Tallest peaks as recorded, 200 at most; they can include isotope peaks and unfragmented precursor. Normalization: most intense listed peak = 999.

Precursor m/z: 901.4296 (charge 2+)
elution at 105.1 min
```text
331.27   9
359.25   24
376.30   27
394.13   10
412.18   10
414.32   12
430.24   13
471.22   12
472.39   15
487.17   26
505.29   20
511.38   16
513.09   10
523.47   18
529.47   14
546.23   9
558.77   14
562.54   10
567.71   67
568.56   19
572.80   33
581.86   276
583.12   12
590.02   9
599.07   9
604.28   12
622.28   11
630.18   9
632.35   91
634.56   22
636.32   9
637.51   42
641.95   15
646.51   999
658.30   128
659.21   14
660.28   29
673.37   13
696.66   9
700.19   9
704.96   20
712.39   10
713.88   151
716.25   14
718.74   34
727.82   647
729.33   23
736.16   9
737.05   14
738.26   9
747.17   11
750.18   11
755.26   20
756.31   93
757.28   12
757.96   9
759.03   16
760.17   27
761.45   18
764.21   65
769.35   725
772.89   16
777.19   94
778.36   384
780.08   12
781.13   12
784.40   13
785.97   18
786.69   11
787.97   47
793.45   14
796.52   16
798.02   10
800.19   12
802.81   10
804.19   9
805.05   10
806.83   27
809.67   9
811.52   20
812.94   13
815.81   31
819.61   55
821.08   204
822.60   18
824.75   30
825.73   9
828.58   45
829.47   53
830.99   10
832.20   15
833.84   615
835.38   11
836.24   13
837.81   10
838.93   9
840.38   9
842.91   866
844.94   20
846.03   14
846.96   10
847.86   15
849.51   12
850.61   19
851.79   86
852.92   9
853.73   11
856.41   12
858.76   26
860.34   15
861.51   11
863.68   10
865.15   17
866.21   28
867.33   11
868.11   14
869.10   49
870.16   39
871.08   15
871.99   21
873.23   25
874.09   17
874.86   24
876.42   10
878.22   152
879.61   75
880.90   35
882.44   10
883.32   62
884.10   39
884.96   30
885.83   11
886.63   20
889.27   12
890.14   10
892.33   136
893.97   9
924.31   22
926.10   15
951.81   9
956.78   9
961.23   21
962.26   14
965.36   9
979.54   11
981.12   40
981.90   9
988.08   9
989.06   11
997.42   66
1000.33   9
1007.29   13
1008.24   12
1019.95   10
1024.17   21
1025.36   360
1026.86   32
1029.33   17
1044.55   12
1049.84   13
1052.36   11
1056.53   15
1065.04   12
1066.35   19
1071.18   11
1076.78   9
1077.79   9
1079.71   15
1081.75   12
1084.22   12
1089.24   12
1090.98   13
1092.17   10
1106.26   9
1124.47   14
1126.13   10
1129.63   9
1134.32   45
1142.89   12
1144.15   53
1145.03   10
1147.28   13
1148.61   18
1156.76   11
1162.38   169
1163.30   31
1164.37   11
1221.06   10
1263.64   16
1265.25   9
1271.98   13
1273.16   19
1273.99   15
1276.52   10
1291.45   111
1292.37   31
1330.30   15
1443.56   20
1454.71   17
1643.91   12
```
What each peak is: b8²⁺ (581.86), b9²⁺ (646.51), b4 (658.30), b4+i (659.21), b10²⁺ (727.82), b11-H2O²⁺ (769.35), y6 (777.19), b11²⁺ (778.36), b5 (821.08), b12-H2O²⁺ (833.84), b12²⁺ (842.91), b6 (878.22), prec-H2O²⁺ (892.33), y7 (924.31), a7 (997.42), b7 (1025.36), b8 (1162.38), b8+i (1163.30), b9 (1291.45), b9+i (1292.37)
Best hit: [TMT6plex]-ELGEYGFHEYTEV
Reliability: very high
Modified residues: a TMT 6/10/11-plex tag on the N-terminus
Calculated mass: 1800.8409 Da
Precursor mass error: +2.1 ppm
Explained intensity: 63%
Bonds covered: 9 of 12
Protein match: Aldehyde dehydrogenase 1A1 (ALDH1A1, P00352)
Protein positions: 477-489
Protein's organism: Homo sapiens
Precursor neutral mass: 1800.845 Da
Peptide ends: one end was not made by the enzyme

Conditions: The sample was taken from Homo sapiens. Experimental condition: run type: fraction series; material: hiPSC-derived pancreatic endocrine cells and adult pancreatic islets (mixed in TMT pool); extract: basic pH reversed-phase peptide fraction. The peptides come from proteins digested with trypsin. Instrument: Orbitrap Fusion (fragmentation by CID). Fragment m/z values are accurate only to about 0.5.